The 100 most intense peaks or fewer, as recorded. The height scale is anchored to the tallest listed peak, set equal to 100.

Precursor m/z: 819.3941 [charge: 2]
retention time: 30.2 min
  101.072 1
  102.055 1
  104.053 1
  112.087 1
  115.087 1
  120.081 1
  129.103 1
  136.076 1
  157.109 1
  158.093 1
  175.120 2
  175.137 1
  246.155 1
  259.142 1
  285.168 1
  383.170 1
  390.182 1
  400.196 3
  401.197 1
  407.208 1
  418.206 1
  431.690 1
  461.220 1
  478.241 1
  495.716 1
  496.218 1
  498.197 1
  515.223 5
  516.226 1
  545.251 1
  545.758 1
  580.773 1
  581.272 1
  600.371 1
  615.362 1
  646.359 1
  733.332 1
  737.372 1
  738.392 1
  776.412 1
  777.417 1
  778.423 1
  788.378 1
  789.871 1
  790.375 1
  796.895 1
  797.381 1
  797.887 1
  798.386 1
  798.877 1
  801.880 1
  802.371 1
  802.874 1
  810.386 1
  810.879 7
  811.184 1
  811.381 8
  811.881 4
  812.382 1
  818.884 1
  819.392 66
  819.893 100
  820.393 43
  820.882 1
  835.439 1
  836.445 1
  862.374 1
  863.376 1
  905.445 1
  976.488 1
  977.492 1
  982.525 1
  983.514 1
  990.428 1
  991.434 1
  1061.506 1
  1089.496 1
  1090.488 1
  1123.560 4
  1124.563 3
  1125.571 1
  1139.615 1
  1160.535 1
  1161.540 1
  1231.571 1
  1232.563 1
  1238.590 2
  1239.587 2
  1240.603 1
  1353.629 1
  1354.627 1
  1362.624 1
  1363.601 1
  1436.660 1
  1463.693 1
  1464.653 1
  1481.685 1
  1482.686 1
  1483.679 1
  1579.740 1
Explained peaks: 478.241 y4; 776.412 y7; 905.445 y8; 976.488 y9; 1123.560 y10; 1238.590 y11; 1353.629 y12; 1481.685 y13; 285.168 b2; 400.196 b3; 515.223 b4; 733.332 b6; 862.374 b7; 431.690 b7^2; 990.428 b8; 495.716 b8^2; 1089.496 b9; 545.251 b9^2; 1160.535 b10; 580.773 b10^2; 1231.571 b11; 1362.624 b12; 129.103 y1-H2O; 1464.653 y13-NH3; 383.170 b3-NH3; 498.197 b4-NH3; 1061.506 a9; 810.386 precursor-H2O^2; 810.879 precursor-NH3^2; 819.392 precursor^2; 101.072 imm. Q; 102.055 imm. E; 104.053 imm. M; 112.087 imm. R-NH3; 120.081 imm. F; 401.197 b3+i; 496.218 b8^2+i; 516.226 b4+i; 545.758 b9^2+i; 581.272 b10^2+i; 777.417 y7+i; 778.423 y7+2i; 811.381 precursor-NH3^2+i; 811.881 precursor-NH3^2+2i; 812.382 precursor-NH3^2+3i; 819.893 precursor^2+i; 820.393 precursor^2+2i; 863.376 b7+i; 977.492 y9+i; 991.434 b8+i; 1124.563 y10+i; 1125.571 y10+2i; 1161.540 b10+i; 1239.587 y11+i; 1354.627 y12+i; 1482.686 y13+i; 1483.679 y13+2i
Rank 1: RQDDFAEQVAAMT[+27.9949]K
Confidence: strong, 90%
Mods: formylation on T13
Theoretical neutral mass: 1636.7515 Da
Share of listed intensity explained: 94%
Cleavages seen: 12 of 13
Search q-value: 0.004
Protein match: Elongation factor Ts (tsf, A0A1M6B2X9)
Residues: 203-216
Measured neutral mass: 1636.774 Da

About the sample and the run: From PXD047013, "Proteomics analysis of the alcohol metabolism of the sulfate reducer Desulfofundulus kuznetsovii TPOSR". The material is from Desulfofundulus sp. TPOSR. Recorded for this sample: strain: TPOSR (DSM 110707); genome: GCF_011393055.1; material: cells; treatment: lactate (20 mM) as electron donor; time: mid-exponential phase. Proteins were subjected to digestion with trypsin. Peptides were fragmented with HCD and the spectra were recorded on Orbitrap Exploris 480.